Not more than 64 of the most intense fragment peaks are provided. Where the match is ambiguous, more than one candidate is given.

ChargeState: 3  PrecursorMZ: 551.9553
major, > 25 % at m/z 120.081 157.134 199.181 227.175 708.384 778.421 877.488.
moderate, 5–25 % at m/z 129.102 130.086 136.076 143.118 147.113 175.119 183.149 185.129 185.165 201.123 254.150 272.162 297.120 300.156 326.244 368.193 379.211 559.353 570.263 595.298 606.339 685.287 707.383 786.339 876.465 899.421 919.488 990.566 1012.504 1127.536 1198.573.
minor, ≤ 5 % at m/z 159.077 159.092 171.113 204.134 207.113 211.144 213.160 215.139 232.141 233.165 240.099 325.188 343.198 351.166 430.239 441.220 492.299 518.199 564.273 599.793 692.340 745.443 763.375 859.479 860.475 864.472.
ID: ALSAIADLLTN[+0.9840]EHER, probability 99%
Calculated monoisotopic mass: 1652.8370 Da
Precursor mass error: +4.3 ppm
Explained intensity: 25%
Cleavages seen: 12 of 14
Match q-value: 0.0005
Source protein: Catenin delta-1 (CTNND1, O60716)
Protein positions: 711-725
Order taken from the database: A1-L2, H13-E14
Marked peaks: a2+ (157.134), y1+ (175.119), b2+ (185.129), b3-H2O+ (254.150), b3+ (272.162), int. IAD (300.156), b4-H2O+ (325.188), b4+ (343.198), y3+ (441.220), y9++ (564.273), y4+ (570.263), y10++ (599.793), y5+ (685.287), y6+ (786.339), y7+ (899.421), y8+ (1012.504), y9+ (1127.536), y10+ (1198.573)

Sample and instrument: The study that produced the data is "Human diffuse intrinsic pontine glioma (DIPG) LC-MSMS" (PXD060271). Origin (species): Homo sapiens. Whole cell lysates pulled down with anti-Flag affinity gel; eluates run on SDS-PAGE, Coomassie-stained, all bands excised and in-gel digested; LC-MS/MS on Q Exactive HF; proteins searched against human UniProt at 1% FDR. Peptides were generated by digestion with trypsin. Peptides were fragmented with HCD and the spectra were recorded on Q Exactive HF.